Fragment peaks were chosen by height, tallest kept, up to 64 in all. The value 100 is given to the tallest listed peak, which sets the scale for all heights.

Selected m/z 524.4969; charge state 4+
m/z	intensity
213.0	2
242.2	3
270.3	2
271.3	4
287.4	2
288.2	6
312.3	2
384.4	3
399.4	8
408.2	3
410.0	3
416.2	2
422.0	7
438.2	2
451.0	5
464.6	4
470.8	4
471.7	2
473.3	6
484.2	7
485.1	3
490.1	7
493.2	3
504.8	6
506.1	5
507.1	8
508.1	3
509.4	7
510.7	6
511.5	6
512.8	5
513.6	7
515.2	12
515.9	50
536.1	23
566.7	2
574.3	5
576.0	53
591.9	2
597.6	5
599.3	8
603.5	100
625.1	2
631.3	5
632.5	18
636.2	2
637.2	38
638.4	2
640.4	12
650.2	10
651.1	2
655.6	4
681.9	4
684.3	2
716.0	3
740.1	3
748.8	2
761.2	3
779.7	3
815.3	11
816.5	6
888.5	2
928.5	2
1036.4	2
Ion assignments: 312.3 [y2], 399.4 [y3], 599.3 [y5], 1036.4 [y9], 576.0 [y10(2+)], 632.5 [y11(2+)], 681.9 [y12(2+)], 536.1 [y14(3+)], 603.5 [y16(3+)], 637.2 [y17(3+)], 288.2 [b2], 748.8 [b13(2+)], 815.3 [b7-NH3], 928.5 [b8-NH3], 816.5 [b7-NH3 13C]
What it could be:
1. WTSDDKVINPN(-17.03)GWAESHR (45%)
2. WTSDDKVIN(-17.03)PNGWAESHR (25%)
The site of the modification is ambiguous.

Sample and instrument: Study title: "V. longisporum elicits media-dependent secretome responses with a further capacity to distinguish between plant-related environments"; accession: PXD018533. Origin (species): Verticillium longisporum. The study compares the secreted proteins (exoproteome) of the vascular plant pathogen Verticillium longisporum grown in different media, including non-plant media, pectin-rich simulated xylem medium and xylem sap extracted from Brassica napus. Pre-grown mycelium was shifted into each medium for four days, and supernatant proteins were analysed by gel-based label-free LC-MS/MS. Sample conditions: strain: Vl43; material: culture supernatant (exoproteome); medium: simulated xylem medium; time: 4 days in test medium after 4 days pre-culture. The digest was prepared with trypsin. Peptides were fragmented with CID and the spectra were recorded on LTQ Orbitrap Velos. MS2 resolution: low (0.5 m/z tolerance).